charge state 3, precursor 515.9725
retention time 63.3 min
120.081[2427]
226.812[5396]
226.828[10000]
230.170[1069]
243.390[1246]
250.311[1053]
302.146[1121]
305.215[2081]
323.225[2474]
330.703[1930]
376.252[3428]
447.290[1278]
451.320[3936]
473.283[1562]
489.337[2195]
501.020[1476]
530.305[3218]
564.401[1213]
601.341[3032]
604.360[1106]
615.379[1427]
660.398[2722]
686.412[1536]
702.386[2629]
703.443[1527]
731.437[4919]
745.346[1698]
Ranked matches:
  (+304.21)-AINGALTAGLGQR - firm, 99%
Chemical formula: C60[13C]7H117N19[15N]2O20
Calculated mass: 1544.8959 Da
Intensity explained: 40%
Cleavages seen: 8 of 12
Explained peaks:
305.215: cleaved tag
376.252: b1+
473.283: y4+
489.337: b2+
530.305: y5+
601.341: y6+
660.398: b4+
702.386: y7+
703.443: a5+
731.437: b5+

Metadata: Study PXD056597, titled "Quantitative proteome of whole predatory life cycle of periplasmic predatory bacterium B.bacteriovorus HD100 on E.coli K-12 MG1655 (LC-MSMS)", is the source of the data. The sample comes from Bdellovibrio bacteriovorus HD100. Sample conditions: strain: HD100 and K-12 MG1655; material: cell pellet; genotype: wild type; medium: Ca/HEPES buffer. Proteolysis was carried out with trypsin. The mass spectrometer used for acquisition was Orbitrap Fusion Lumos.